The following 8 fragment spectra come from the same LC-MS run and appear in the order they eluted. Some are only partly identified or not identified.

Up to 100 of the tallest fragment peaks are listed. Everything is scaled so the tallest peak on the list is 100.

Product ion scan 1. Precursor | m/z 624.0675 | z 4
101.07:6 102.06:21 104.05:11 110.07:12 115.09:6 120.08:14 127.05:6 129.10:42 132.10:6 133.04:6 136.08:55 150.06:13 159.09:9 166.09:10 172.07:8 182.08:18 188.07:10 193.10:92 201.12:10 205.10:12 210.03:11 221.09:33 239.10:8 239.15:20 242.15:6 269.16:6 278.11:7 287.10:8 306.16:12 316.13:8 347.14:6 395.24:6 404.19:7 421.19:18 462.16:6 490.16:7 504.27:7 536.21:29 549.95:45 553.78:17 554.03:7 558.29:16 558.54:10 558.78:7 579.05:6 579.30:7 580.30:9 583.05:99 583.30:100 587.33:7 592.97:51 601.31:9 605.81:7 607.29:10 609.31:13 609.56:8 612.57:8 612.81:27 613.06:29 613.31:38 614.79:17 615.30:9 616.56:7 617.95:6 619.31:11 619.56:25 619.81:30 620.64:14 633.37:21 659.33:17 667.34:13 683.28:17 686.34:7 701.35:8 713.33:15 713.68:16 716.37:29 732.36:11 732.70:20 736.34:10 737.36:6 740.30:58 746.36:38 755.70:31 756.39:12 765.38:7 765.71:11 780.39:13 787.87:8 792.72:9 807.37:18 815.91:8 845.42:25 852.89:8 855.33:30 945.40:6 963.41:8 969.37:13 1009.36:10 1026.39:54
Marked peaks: 182.08 -> y(1) +Y; 633.37 -> y(5); 395.24 -> y(6)++ +R; 667.34 -> y(11)++; 549.95 -> y(14)+++ +ASR; 592.97 -> y(15)+++ +E; 713.33 -> y(18)+++ +TME; 746.36 -> y(19)+++ +V; 587.33 -> b(5); 716.37 -> b(6) +E; 845.42 -> b(7) +E; 580.30 -> b(10)++ +ASR; 659.33 -> b(12)++ +GT; 787.87 -> b(14)++ +PC[Carbamidomethyl]; 620.64 -> b(16)+++ +ER; 579.30 -> y(9)-H2O++; 780.39 -> y(13)-NH3++; 815.91 -> y(14)-NH3++; 239.15 -> b(2)-NH3; 120.08 -> b(2)-NH3++; 619.31 -> precursor-H2O++++; 619.56 -> precursor-NH3++++; 102.06 -> imm E; 104.05 -> imm M; 133.04 -> imm C(cam); 136.08 -> imm Y; 619.81 -> precursor-NH3++++ iso1
Peptide: VRVTMEEASRGTPC[Carbamidomethyl]ERPVRVY via the M+1 peak, probability 0.99
Organism: Homo sapiens
Stretches of unproven order: V1-R2, T4-M5, A8-R10, G11-T12, P13-C14, P17-V20

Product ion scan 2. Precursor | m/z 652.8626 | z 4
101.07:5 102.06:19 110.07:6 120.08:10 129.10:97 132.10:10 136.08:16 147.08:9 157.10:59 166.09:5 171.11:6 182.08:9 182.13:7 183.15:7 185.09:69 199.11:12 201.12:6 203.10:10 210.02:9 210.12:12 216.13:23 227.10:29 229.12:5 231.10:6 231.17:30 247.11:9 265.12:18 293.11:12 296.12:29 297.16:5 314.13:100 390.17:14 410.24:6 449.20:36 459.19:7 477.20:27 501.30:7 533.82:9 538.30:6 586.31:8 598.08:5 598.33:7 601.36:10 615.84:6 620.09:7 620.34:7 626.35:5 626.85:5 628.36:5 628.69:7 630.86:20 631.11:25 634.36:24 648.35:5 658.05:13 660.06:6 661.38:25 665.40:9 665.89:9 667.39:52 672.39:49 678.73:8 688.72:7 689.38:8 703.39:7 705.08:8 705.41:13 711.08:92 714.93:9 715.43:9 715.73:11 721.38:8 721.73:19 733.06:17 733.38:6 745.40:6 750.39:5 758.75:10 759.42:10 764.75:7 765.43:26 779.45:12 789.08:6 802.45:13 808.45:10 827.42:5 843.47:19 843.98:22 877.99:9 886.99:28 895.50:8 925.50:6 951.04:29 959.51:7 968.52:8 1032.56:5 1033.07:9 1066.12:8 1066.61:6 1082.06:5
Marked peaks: 132.10 -> y(1) +L; 231.17 -> y(2) +V; 703.39 -> y(6); 678.73 -> y(18)+++; 1066.12 -> y(19)++ +P; 711.08 -> y(19)+++; 765.43 -> y(20)+++ +Y; 808.45 -> y(21)+++ +E; 630.86 -> y(22)++++ +P; 185.09 -> b(2) +SP; 314.13 -> b(3) +E; 477.20 -> b(4) +Y; 721.38 -> b(19)+++; 750.39 -> b(20)+++ +S; 296.12 -> b(3)-H2O; 459.19 -> b(4)-H2O; 157.10 -> a(2); 449.20 -> a(4); 648.35 -> precursor-NH3++++; 390.17 -> int(PEY); 101.07 -> imm Q; 102.06 -> imm E; 110.07 -> imm H; 136.08 -> imm Y; 631.11 -> y(22)++++ iso1
Peptide: SPEYPGPSHRIKKTVQVEQSKVL via the M+1 peak, probability 0.90
Organism: Homo sapiens
Stretches of unproven order: G6-V17, E18-Q19

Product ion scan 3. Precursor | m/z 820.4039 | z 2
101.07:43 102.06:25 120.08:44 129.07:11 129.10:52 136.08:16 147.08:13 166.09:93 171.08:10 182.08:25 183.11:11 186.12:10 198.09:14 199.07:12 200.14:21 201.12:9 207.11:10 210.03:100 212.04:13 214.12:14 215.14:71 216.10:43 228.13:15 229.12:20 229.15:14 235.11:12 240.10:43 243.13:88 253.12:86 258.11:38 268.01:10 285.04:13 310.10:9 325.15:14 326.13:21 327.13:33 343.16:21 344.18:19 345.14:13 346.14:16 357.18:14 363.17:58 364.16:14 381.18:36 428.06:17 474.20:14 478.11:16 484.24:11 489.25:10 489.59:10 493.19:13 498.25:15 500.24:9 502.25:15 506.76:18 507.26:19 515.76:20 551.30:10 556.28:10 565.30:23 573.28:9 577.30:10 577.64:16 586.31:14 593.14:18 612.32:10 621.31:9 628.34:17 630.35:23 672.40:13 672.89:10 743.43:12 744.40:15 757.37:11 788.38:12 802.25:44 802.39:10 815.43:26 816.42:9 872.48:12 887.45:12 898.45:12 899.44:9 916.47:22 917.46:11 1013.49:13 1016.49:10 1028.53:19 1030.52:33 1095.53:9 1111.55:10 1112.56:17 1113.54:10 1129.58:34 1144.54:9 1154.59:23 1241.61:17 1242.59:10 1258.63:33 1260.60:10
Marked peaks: 166.09 -> y(1) +F; 253.12 -> y(2) +S; 381.18 -> y(3) +Q; 243.13 -> b(2) +LE; 344.18 -> b(3) +T; 502.25 -> b(5) +SA; 630.35 -> b(6) +K; 815.43 -> b(8) +NA; 916.47 -> b(9) +T; 1030.52 -> b(10) +N; 515.76 -> b(10)++; 1129.58 -> b(11) +V; 565.30 -> b(11)++; 1258.63 -> b(12) +E; 235.11 -> y(2)-H2O; 363.17 -> y(3)-H2O; 493.19 -> y(4)-NH3; 484.24 -> b(5)-H2O; 1013.49 -> b(10)-NH3; 506.76 -> b(10)-H2O++; 1112.56 -> b(11)-NH3; 1241.61 -> b(12)-NH3; 621.31 -> b(12)-NH3++; 215.14 -> a(2); 186.12 -> int(NV-CO); 198.09 -> int(TN-H2O); 200.14 -> int(AK); 201.12 -> int(VE-CO); 214.12 -> int(NV); 216.10 -> int(TN); 229.12 -> int(VE); 240.10 -> int(EQ-H2O); 258.11 -> int(EQ); 325.15 -> int(NVE-H2O); 327.13 -> int(EQS-H2O); 343.16 -> int(NVE); 345.14 -> int(EQS); 357.18 -> int(VEQ); 101.07 -> imm Q; 102.06 -> imm E; 120.08 -> imm F; 507.26 -> b(10)-H2O++ iso1
Peptide: LETSAKNATNVEQSF via the M+1 peak, probability 0.99
Organism: Homo sapiens
Stretches of unproven order: L1-E2, S4-A5, N7-A8

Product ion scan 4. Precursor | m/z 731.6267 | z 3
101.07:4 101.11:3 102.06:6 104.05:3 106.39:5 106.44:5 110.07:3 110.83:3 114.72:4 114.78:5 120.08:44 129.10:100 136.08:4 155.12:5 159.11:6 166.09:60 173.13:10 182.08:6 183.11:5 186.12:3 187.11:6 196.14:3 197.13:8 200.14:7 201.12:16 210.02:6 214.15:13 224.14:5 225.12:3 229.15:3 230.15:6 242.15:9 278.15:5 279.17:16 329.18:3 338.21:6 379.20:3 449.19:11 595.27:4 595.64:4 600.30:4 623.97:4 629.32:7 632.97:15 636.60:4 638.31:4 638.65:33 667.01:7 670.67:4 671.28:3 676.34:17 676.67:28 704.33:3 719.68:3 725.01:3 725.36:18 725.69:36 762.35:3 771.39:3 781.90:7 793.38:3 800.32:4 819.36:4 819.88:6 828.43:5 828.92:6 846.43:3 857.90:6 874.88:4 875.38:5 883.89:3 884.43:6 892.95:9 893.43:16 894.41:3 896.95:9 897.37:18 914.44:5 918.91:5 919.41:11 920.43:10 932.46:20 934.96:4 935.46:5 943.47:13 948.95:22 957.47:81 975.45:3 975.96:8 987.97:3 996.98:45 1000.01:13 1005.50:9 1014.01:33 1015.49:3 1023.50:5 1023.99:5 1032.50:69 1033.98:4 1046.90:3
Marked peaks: 182.08 -> y(1) +Y; 671.28 -> y(5); 800.32 -> y(6) +E; 897.37 -> y(7) +P; 449.19 -> y(7)++; 187.11 -> b(2) +VS; 159.11 -> a(2); 101.11 -> imm K; 102.06 -> imm E; 104.05 -> imm M; 136.08 -> imm Y
Peptide: VSEGKMEGMDDDPEDRMSY via the M+2 peak, probability 0.55 or anything else, probability 0.45

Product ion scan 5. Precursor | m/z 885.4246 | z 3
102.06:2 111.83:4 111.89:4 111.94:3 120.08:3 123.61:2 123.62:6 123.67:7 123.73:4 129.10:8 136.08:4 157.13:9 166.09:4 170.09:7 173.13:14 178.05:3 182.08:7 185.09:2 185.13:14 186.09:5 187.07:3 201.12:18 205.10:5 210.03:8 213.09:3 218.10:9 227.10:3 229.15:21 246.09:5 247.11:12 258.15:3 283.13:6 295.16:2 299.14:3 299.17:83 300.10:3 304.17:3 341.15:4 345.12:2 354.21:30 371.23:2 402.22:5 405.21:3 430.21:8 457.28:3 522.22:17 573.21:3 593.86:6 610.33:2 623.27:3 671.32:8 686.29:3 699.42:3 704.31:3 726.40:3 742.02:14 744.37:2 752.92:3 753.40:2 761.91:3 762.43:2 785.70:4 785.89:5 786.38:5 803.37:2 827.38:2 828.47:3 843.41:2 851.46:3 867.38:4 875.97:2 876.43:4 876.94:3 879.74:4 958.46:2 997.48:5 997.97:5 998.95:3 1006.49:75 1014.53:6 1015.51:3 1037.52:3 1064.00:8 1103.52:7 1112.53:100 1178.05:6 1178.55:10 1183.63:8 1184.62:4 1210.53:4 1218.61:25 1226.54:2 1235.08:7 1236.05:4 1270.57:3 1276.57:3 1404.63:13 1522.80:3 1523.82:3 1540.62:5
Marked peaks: 229.15 -> y(2) +PL; 699.42 -> y(6); 828.47 -> y(7) +E; 1014.53 -> y(9) +GE; 785.89 -> y(14)++; 843.41 -> y(15)++ +D; 1006.49 -> y(18)++ +PTQ; 1064.00 -> y(19)++ +D; 1112.53 -> y(20)++ +P; 1178.05 -> y(21)++ +M; 785.70 -> y(21)+++; 1235.08 -> y(22)++ +N; 1270.57 -> y(23)++ +A; 185.13 -> b(2) +LA; 299.17 -> b(3) +N; 430.21 -> b(4) +M; 997.97 -> y(18)-NH3++; 1103.52 -> y(20)-H2O++; 157.13 -> a(2); 402.22 -> a(4); 185.09 -> int(PD-CO); 186.09 -> int(AN); 187.07 -> int(GE); 213.09 -> int(PD); 218.10 -> int(NM-CO); 246.09 -> int(NM); 102.06 -> imm E; 1178.55 -> y(21)++ iso1
Peptide: LANMPDPTQDEVRGDGEEGERKPL via the M+1 peak, probability 0.99
Organism: Homo sapiens
Stretches of unproven order: P7-Q9, E11-D15, G16-E17, G19-K22, P23-L24

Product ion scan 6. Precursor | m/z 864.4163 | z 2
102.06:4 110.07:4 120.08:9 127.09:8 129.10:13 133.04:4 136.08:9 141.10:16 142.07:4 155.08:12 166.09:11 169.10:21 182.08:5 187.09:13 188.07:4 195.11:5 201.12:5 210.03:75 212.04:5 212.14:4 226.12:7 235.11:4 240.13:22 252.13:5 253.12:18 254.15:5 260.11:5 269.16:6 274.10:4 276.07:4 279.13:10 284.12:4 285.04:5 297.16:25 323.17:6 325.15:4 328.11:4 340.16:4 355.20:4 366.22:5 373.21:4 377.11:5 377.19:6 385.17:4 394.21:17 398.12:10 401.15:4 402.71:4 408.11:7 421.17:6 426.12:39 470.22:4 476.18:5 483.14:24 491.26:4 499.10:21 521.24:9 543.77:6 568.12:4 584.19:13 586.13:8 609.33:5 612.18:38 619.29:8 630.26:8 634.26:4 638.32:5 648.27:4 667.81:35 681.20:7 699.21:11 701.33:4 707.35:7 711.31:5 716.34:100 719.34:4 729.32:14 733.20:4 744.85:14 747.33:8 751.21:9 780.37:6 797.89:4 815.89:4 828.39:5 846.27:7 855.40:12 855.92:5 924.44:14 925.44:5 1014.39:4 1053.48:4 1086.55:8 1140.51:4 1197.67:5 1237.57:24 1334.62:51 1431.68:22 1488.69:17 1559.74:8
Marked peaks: 166.09 -> y(1) +F; 609.33 -> y(5); 924.44 -> y(8) +GEE; 1053.48 -> y(9) +E; 1140.51 -> y(10) +S; 1237.57 -> y(11) +P; 619.29 -> y(11)++; 1334.62 -> y(12) +P; 667.81 -> y(12)++; 1431.68 -> y(13) +P; 716.34 -> y(13)++; 1488.69 -> y(14) +G; 744.85 -> y(14)++; 1559.74 -> y(15) +A; 780.37 -> y(15)++; 815.89 -> y(16)++ +A; 169.10 -> b(2) +PA; 240.13 -> b(3) +A; 297.16 -> b(4) +G; 394.21 -> b(5) +P; 491.26 -> b(6) +P; 141.10 -> a(2); 212.14 -> a(3); 269.16 -> a(4); 366.22 -> a(5); 855.40 -> precursor-H2O++; 127.09 -> int(GP-CO); 155.08 -> int(GP); 195.11 -> int(PP); 201.12 -> int(TV); 226.12 -> int(AGP); 252.13 -> int(GPP); 274.10 -> int(SEG); 323.17 -> int(AGPP); 102.06 -> imm E; 120.08 -> imm F
Peptide: PAAGPPPSEGEESTVRF, probability 0.99
Organism: Homo sapiens
Stretches of unproven order: G10-E12, S13-R16

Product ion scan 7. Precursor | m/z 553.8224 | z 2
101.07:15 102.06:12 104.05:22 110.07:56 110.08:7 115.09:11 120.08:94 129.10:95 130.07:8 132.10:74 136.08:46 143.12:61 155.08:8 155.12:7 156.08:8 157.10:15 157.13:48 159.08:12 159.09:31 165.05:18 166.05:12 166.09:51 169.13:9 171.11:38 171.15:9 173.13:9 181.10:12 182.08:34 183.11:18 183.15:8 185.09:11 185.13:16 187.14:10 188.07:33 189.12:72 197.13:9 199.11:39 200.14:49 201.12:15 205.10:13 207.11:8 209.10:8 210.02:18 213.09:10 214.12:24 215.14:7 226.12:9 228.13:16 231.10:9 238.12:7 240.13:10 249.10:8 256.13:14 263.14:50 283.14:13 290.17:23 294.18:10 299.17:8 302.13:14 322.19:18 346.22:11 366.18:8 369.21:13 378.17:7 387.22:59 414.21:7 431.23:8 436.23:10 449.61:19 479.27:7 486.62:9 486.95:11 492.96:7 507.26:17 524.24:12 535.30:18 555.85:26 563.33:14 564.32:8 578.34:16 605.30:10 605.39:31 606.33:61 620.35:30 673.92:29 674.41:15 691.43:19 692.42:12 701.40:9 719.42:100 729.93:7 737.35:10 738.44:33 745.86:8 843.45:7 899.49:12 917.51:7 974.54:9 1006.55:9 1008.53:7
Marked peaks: 132.10 -> y(1) +L; 189.12 -> y(2) +G; 290.17 -> y(3) +T; 387.22 -> y(4) +P; 157.10 -> b(2) +VG; 214.12 -> b(3) +G; 535.30 -> b(6) +ALH; 606.33 -> b(7) +A; 719.42 -> b(8) +L; 917.51 -> b(10) +PT; 974.54 -> b(11) +G; 171.11 -> y(2)-H2O; 369.21 -> y(4)-H2O; 701.40 -> b(8)-H2O; 129.10 -> a(2); 578.34 -> a(7); 691.43 -> a(8); 238.12 -> int(PTG-H2O); 256.13 -> int(PTG); 299.17 -> int(GGAL); 322.19 -> int(ALH); 110.07 -> imm H
Peptide: VGGALHALPTGL via the M+1 peak, probability 0.99
Organism: Homo sapiens
Stretches of unproven order: V1-G2, A4-H6

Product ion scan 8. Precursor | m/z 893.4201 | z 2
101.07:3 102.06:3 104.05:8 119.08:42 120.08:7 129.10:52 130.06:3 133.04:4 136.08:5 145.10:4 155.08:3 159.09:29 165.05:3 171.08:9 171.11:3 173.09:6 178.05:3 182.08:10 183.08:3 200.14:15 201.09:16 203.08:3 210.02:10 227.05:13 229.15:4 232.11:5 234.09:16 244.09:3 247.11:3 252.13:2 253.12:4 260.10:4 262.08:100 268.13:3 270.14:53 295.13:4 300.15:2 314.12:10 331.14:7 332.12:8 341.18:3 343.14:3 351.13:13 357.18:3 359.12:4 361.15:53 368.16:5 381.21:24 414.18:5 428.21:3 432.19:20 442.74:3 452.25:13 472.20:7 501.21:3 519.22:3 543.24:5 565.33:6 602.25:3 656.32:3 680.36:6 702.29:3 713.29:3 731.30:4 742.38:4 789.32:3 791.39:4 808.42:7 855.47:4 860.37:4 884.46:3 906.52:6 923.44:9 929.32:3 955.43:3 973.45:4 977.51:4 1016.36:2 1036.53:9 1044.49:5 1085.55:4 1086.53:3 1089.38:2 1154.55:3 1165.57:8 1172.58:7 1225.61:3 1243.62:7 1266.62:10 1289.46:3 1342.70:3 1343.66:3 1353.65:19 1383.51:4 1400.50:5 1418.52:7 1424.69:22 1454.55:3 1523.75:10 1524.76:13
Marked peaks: 182.08 -> y(1) +Y; 253.12 -> y(2) +A; 381.21 -> y(3) +K; 452.25 -> y(4) +A; 565.33 -> y(5) +L; 680.36 -> y(6) +D; 808.42 -> y(7) +Q; 923.44 -> y(8) +D; 1036.53 -> y(9) +L; 1165.57 -> y(10) +E; 1266.62 -> y(11) +T; 1353.65 -> y(12) +S; 1424.69 -> y(13) +A; 1523.75 -> y(14) +V; 262.08 -> b(2) +TC[Carbamidomethyl]; 361.15 -> b(3) +V; 432.19 -> b(4) +A; 519.22 -> b(5) +S; 791.39 -> y(7)-NH3; 343.14 -> b(3)-H2O; 414.18 -> b(4)-H2O; 501.21 -> b(5)-H2O; 602.25 -> b(6)-H2O; 731.30 -> b(7)-H2O; 234.09 -> a(2); 171.11 -> int(VA); 200.14 -> int(AK); 232.11 -> int(C[Carbamidomethyl]V-CO); 244.09 -> int(DQ); 260.10 -> int(C[Carbamidomethyl]V); 300.15 -> int(DLA); 331.14 -> int(C[Carbamidomethyl]VA); 357.18 -> int(LDQ); 359.12 -> int(DQD); 428.21 -> int(QDLA); 472.20 -> int(LDQD); 101.07 -> imm Q; 102.06 -> imm E; 133.04 -> imm C(cam); 136.08 -> imm Y; 1524.76 -> y(14) iso1
Peptide: TC[Carbamidomethyl]VASTELDQDLAKAY via the M+1 peak, probability 0.99
Organism: Homo sapiens
Stretches of unproven order: T1-C2

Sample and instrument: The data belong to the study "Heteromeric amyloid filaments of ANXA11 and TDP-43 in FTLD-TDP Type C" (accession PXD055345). The sample material stems from Homo sapiens. The protease used was chymotrypsin. Data were collected with HCD fragmentation on Q Exactive Plus.